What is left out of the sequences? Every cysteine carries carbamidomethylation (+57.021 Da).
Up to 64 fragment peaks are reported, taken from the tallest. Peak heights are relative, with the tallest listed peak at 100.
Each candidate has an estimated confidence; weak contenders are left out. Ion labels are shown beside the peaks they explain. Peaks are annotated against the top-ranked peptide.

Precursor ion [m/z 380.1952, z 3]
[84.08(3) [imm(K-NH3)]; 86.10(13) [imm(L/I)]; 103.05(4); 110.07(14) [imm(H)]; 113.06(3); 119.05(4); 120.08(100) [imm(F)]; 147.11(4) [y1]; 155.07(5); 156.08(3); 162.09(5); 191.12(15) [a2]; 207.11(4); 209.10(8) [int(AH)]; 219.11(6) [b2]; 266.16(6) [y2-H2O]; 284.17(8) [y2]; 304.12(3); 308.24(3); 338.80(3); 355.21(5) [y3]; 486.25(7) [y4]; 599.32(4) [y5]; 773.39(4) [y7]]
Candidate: FAFSSIMAHK (firm)
Monoisotopic mass: 1137.5641 Da | Mass error: -0.3 ppm | Explained intensity: 84% | Bond coverage: 7 of 9 | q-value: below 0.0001 | Species: Streptococcus pneumoniae | Order not shown by the fragments: F1-A2

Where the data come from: The biological source of the sample is Streptococcus pneumoniae TIGR4. Recorded for this sample: strain: TIGR4; material: purified 70S ribosome; genotype: wild type; extract: in-gel trypsin digest, three gel slices. The digest was prepared with trypsin. Spectrometer: Q Exactive HF.